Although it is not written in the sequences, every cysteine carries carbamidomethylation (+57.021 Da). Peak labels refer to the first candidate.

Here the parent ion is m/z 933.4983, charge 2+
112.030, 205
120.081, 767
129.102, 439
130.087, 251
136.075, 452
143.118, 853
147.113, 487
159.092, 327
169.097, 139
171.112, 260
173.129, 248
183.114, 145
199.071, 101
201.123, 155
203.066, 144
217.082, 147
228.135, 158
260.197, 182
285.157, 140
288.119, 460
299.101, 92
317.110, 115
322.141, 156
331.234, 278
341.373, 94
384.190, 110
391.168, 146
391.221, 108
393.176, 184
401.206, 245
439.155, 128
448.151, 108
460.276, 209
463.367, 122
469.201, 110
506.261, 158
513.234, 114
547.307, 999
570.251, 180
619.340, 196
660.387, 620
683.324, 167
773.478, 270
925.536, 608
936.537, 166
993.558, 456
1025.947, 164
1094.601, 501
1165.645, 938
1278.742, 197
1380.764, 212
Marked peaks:
147.113	y1
260.197	y2
331.234	y3
460.276	y4
547.307	y5
660.387	y6
773.478	y7
936.537	y8
993.558	y9
1094.601	y10
1165.645	y11
1278.742	y12
171.112	b2
228.135	b3
285.157	b4
129.102	y1-H2O
130.087	y1-NH3
469.201	b6-H2O
570.251	b7-H2O
143.118	a2
173.129	IS-CO internal
183.114	IS-H2O internal
199.071	DT-H2O internal
201.123	IS internal
203.066	SD internal
217.082	DT internal
288.119	SEA internal
317.110	GGSD internal
322.141	TGY internal
393.176	ATGY internal
401.206	DTLA internal
136.075	Imm-Y
What it could be:
1. GLGGSDTLATGYIISEAIK (0.99)
PTMs: none; Molecular formula: C82H136N20O29; Share of listed intensity explained: 72%; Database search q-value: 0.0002; Protein: Electron transfer flavoproteinalpha/beta-subunit (TPE_1252, S5ZMC3); Residues: 88-106; Measured neutral mass: 1864.982 Da; Order taken from the database: G1-L2, S5-T7

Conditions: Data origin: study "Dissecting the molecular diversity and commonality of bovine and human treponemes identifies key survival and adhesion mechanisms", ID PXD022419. Experimental condition: organism: Treponema pedis; material: cell pellet. Digestion enzyme: trypsin. The instrument in this experiment was Q Exactive.